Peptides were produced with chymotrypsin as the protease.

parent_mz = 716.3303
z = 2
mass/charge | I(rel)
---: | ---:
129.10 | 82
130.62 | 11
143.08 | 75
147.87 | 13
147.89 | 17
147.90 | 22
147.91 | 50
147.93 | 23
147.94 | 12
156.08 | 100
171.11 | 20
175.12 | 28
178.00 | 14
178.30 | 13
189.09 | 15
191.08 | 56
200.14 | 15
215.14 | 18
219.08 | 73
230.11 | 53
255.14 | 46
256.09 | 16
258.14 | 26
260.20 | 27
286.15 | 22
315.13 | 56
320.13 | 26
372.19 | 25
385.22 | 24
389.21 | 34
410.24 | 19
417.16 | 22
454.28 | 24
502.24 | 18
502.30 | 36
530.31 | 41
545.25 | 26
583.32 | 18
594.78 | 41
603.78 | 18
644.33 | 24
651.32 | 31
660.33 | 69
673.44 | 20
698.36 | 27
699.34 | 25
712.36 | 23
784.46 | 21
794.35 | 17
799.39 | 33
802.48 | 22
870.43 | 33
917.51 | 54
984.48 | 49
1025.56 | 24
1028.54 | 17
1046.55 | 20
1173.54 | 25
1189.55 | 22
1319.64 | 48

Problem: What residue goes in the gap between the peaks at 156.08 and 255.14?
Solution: The spacing comes out at 99.06. That corresponds to valine (V), residue mass 99.07.

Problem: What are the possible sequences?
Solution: SMTQNASEEAKVH, 0.99

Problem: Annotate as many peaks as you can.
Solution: 156.08 is y1, 191.08 is a2, 219.08 is b2, 255.14 is y2, 320.13 is b3, 417.16 is ASEE internal, 454.28 is y4, 583.32 is y5, 712.36 is y6, 799.39 is y7, 870.43 is y8, 984.48 is y9